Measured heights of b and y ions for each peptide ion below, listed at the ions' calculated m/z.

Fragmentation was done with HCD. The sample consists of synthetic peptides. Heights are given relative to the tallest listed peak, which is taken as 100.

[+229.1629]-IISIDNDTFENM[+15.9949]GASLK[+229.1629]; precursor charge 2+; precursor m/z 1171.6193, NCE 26
343.2543 [70] [b1] / 376.2757 [83] [y1] / 456.3383 [71] [b2]
489.3598 [23] [y2] / 543.3704 [32] [b3] / 576.3918 [36] [y3]
647.4290 [8] [y4] / 656.4544 [36] [b4] / 704.4504 [27] [y5]
771.4814 [100] [b5] / 851.4858 [9] [y6] / 885.5243 [14] [b6]
965.5287 [20] [y7] / 1000.5513 [67] [b7] / 1094.5713 [17] [y8]
1101.5989 [14] [b8] / 1241.6398 [9] [y9] / 1248.6674 [11] [b9]
1342.6874 [29] [y10] / 1377.7100 [14] [b10] / 1457.7144 [5] [y11]
1491.7528 [5] [b11] / 1571.7573 [20] [y12] / 1686.7842 [8] [y13]
1886.9003 [5] [y15]

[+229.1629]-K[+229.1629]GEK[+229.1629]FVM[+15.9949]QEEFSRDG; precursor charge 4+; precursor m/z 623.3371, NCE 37
191.0663 [10] [y2] / 294.2177 [16] [b1++] / 322.7284 [4] [b2++]
347.1674 [11] [y3] / 377.5882 [16] [b4+++] / 387.2497 [28] [b3++]
426.6110 [72] [b5+++] / 434.1994 [27] [y4] / 459.6338 [100] [b6+++]
508.6456 [15] [b7+++] / 551.3318 [10] [b8+++] / 565.8787 [9] [b4++]
581.2678 [61] [y5] / 594.3460 [16] [b9+++] / 637.3602 [18] [b10+++]
639.4129 [25] [b5++] / 688.9471 [33] [b6++] / 710.3104 [56] [y6]
767.4274 [5] [b13+++] / 839.3530 [35] [y7] / 967.4116 [25] [y8]

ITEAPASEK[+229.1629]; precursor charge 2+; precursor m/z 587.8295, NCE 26
215.1390 [18] [b2] / 344.1816 [16] [b3] / 376.2757 [8] [y1]
380.7238 [61] [y5++] / 415.2187 [24] [b4] / 416.2423 [19] [y6++]
480.7636 [3] [y7++] / 505.3183 [7] [y2] / 512.2715 [2] [b5]
531.2875 [4] [y8++] / 592.3503 [13] [y3] / 663.3875 [7] [y4]
760.4402 [100] [y5] / 831.4774 [10] [y6] / 960.5200 [9] [y7]